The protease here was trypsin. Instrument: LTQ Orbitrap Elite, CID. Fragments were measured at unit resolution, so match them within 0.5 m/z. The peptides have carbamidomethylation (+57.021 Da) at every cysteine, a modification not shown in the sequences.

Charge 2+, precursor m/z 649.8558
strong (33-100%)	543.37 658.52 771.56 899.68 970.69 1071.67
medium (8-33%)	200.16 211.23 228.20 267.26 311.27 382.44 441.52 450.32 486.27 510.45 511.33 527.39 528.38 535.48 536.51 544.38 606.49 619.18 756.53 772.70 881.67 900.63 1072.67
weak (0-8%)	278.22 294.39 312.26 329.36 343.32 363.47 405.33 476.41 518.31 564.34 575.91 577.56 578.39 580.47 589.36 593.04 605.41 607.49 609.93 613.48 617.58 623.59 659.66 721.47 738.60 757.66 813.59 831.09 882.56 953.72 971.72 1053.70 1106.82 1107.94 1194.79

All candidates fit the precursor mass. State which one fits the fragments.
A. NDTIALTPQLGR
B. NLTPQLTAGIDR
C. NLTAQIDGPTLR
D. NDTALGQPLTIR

Answer: C

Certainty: almost certain, 99%
Peak annotations: 543.37 (y5), 970.69 (y9), 1071.67 (y10), 899.68 (y8), 771.56 (y7), 658.52 (y6), 486.27 (y4 or y9 2+), 311.27 (b3-H2O), 527.39 (y10-H2O 2+), 756.53 (b7), 441.52 (y8-H2O 2+), 900.63 (y8 isotope), 450.32 (y8 2+), 511.33 (b5-NH3), 200.16 (a2), 382.44 (b4-H2O), 228.20 (b2), 536.51 (y10 2+), 1072.67 (y10 isotope), 528.38 (b5), 510.45 (b5-H2O), 544.38 (y5 isotope), 211.23 (b2-NH3), 772.70 (y7 isotope), 881.67 (y8-H2O), 1053.70 (y10-H2O), 329.36 (b3), 613.48 (a6), 593.04 (y11 2+), 623.59 (b6-H2O), 971.72 (y9 isotope), 1106.82 (b11-H2O), 813.59 (b8), 757.66 (b7 isotope), 1107.94 (b11-H2O isotope), 659.66 (y6 isotope), 738.60 (b7-H2O)